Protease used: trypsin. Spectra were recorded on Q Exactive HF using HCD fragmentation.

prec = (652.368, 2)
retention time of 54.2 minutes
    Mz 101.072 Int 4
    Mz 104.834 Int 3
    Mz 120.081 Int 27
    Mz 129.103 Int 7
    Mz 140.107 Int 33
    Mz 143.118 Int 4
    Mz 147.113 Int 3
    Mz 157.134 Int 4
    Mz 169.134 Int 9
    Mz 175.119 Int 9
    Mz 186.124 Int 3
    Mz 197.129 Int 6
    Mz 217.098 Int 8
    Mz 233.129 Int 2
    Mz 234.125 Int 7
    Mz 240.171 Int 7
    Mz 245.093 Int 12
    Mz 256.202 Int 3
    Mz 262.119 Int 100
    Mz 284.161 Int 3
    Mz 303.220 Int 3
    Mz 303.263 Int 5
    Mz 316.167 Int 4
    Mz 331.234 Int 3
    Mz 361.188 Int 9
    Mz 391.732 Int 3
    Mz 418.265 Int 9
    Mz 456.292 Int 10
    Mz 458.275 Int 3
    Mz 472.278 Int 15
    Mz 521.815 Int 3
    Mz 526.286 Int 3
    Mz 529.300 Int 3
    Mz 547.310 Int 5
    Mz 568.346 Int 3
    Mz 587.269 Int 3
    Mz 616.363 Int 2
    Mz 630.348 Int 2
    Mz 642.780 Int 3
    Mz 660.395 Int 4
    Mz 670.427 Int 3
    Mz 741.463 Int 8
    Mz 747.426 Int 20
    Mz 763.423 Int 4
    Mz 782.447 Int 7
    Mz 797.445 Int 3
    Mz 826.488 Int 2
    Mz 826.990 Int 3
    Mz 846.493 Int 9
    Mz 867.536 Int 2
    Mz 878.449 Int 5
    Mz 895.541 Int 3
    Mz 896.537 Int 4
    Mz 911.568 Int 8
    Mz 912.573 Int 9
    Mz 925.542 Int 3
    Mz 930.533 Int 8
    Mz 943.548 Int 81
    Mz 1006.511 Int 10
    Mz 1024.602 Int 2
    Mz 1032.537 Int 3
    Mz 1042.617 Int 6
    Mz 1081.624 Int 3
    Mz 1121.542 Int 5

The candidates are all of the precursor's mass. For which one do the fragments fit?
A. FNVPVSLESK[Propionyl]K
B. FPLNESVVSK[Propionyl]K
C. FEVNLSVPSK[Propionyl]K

A

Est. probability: 0.90
Marked peaks: 147.113 y1+ | 331.234 y2+ | 418.265 y3+ | 547.310 y4+ | 660.395 y5+ | 747.426 y6+ | 846.493 y7+ | 943.548 y8+ | 472.278 y8++ | 1042.617 y9+ | 521.815 y9++ | 262.119 b2+ | 361.188 b3+ | 129.103 y1-H2O+ | 529.300 y4-H2O+ | 925.542 y8-H2O+ | 1024.602 y9-H2O+ | 245.093 b2-NH3+ | 234.125 a2+ | 169.134 VP-CO internal | 197.129 VP internal | 284.161 PVS internal | 526.286 PVSLE internal | 120.081 immonium F